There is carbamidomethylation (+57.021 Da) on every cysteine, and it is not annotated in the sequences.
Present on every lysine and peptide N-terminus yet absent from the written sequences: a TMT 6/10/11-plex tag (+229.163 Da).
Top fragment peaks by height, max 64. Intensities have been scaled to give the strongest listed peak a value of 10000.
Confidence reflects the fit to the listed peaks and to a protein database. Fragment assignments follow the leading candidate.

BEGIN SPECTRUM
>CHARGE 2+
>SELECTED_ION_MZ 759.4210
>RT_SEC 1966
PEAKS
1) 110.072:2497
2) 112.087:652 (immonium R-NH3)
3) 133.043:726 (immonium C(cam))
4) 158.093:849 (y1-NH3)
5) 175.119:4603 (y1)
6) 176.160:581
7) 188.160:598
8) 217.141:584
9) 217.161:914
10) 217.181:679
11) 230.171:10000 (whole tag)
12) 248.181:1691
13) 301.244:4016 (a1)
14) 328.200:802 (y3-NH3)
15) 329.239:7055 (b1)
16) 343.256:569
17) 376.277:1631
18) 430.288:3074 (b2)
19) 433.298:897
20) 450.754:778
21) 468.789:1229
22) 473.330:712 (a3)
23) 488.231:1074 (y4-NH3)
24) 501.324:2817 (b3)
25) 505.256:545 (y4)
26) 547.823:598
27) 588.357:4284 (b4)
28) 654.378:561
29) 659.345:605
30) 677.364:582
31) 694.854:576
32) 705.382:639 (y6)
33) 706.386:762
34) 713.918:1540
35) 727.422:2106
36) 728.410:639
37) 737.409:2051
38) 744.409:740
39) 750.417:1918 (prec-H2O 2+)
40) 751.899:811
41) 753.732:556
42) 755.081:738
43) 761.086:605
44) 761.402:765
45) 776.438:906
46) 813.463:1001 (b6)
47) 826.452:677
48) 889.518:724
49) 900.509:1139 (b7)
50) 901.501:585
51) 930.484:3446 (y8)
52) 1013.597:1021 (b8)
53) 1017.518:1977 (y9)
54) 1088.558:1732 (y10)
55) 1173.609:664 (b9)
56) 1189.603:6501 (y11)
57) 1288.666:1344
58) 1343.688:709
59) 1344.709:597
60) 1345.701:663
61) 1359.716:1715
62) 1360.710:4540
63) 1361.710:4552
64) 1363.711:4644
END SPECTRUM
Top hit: VTASPQSLCGLR (0.99)
Elemental formula: C61[13C]4H113N18[15N]O20S | Calculated mass: 1516.8235 Da | Backbone bonds with an ion: 9 of 11 | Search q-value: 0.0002 | Neutral mass: 1516.827 Da | Order not shown by the fragments: P5-Q6, G10-L11

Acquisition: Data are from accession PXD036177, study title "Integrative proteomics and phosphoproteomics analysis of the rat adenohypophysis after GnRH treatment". The origin of the sample is Rattus norvegicus. Sample details: material: adenohypophysis; multiplexed conditions: negative control and GnRH (gonadorelin) treated. Peptides were produced with trypsin as the protease. Precursors were fragmented using HCD; instrument: Q Exactive HF.